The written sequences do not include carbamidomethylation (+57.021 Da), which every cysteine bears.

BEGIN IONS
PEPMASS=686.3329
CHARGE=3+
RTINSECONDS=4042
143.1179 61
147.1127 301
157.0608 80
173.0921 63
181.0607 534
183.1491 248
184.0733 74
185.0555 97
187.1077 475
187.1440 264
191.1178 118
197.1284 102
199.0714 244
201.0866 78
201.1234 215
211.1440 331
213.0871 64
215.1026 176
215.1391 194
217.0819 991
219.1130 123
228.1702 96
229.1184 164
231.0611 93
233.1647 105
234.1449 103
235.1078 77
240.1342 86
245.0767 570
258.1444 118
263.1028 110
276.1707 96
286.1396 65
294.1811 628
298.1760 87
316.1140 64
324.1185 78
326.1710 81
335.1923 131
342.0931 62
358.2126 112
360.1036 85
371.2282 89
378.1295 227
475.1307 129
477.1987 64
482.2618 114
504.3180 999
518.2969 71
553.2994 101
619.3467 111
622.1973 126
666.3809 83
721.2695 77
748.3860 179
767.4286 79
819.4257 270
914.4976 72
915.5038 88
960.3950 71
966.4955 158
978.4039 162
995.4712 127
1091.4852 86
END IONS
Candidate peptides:
1) DEDN[Deamidated]FVKELFAEDPLFK (confidence 0.99)
Modified residues: deamidation on N4; Monoisotopic mass: 2055.9677 Da; Error: +4.5 ppm; Intensity explained: 65%; Measured neutral mass: 2055.977 Da; Residues whose order the peaks leave open: D1-E2, K7-E8, P14-L15
What each peak is: 504.32: y4; 217.08: a2; 294.18: y2; 245.08: b2; 211.14: int. PL; 147.11: y1; 819.43: y7; 183.15: int. PL-CO; 378.13: int. DN[Deamidated]F; 748.39: y6; 978.40: b8; 966.50: y8; 475.13: b4; 622.20: b5; 219.11: int. FA; 191.12: int. FA-CO; 258.14: int. KE; 358.21: int. PLF; 619.35: y5; 263.10: int. N[Deamidated]F; 276.17: y2-H2O; 228.17: int. VK; 231.06: int. DN[Deamidated]; 371.23: int. KEL; 240.13: int. KE-H2O; 1091.49: b9; 360.10: b3; 326.17: int. DPL; 201.09: int. AE; 235.11: int. N[Deamidated]F-CO; 721.27: b6; 518.30: int. KELF; 960.40: b8-H2O; 316.11: int. AED; 477.20: int. DN[Deamidated]FV; 213.09: int. DP; 173.09: int. AE-CO; 342.09: b3-H2O

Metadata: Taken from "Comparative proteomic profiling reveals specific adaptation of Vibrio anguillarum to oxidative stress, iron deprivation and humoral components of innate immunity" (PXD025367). Experimental condition: organism: Vibrio anguillarum. The peptides come from proteins digested with trypsin. Fragmentation by HCD; spectra measured on Q Exactive.